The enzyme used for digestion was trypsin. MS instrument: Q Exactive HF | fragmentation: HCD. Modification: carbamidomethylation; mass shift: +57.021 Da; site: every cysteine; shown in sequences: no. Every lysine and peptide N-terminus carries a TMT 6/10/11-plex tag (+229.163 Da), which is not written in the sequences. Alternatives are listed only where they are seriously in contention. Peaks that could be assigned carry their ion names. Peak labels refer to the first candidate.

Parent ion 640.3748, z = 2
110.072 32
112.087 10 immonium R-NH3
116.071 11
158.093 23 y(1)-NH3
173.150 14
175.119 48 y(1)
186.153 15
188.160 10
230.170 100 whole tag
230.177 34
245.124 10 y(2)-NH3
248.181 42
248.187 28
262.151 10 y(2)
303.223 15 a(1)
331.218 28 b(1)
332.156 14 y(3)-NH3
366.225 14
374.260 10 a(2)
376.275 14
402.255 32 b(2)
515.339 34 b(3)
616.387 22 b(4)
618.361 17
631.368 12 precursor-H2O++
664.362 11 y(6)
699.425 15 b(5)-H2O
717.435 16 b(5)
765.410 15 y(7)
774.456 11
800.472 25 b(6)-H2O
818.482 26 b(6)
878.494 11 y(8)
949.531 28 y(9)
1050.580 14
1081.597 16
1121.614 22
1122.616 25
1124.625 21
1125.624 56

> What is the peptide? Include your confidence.
TALTTTISSR
Confidence: 99%

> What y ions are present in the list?
y1, y2, y6, y7, y8 and y9.